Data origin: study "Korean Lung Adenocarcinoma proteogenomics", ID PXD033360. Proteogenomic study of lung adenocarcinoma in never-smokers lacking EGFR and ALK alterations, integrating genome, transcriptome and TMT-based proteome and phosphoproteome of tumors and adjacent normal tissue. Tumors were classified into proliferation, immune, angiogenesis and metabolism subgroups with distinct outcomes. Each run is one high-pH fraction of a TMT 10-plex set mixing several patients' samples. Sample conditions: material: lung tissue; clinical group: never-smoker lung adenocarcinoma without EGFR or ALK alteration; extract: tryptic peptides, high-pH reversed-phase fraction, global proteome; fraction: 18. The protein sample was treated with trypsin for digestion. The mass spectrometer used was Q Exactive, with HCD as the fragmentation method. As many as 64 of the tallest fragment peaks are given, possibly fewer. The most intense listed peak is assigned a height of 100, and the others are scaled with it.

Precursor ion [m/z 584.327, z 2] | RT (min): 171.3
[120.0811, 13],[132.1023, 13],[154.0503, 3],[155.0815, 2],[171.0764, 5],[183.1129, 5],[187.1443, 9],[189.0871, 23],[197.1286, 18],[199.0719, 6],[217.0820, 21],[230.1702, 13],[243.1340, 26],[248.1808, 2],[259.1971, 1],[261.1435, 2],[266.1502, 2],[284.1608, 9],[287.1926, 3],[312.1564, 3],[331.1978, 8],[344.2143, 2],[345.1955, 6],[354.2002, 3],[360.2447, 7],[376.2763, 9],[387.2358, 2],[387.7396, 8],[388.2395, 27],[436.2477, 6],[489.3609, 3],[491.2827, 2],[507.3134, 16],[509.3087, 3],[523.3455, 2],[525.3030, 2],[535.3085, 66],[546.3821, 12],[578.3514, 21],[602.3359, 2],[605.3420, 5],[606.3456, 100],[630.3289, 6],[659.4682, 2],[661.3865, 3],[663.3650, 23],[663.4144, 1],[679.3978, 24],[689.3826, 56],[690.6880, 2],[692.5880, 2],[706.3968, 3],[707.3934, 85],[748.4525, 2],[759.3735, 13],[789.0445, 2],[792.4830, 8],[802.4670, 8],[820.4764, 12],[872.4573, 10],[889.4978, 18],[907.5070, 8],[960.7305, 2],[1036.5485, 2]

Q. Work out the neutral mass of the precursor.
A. M = (m/z − 1.00728) × 2 = 1166.639 Da.

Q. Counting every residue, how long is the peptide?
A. Residues: 9.

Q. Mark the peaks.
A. y1 (132.1023) | y2 (261.1435) | b1 (287.1926) | b2 (388.2395) | b3 (535.3085) | b4 (606.3456) | b5 (707.3934) | b6 (820.4764) | b7 (907.5070) | b8 (1036.5485) | y2-H2O (243.1340) | b5-H2O (689.3826) | b6-H2O (802.4670) | b7-H2O (889.4978) | a1 (259.1971) | a2 (360.2447) | a3 (507.3134) | a4 (578.3514) | a5 (679.3978) | a6 (792.4830) | internal SE-CO (189.0871) | internal SE-H2O (199.0719) | internal SE (217.0820) | imm(F) (120.0811) | whole tag (230.1702)

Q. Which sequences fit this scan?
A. (+229.16)-GTFATLSEL
Assignment confidence: very high

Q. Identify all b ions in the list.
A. b1, b2, b3, b4, b5, b6, b7 and b8.

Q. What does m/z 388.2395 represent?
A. mz=388.2395; ion=b2; description=the first 2 residues (GT), charge 1+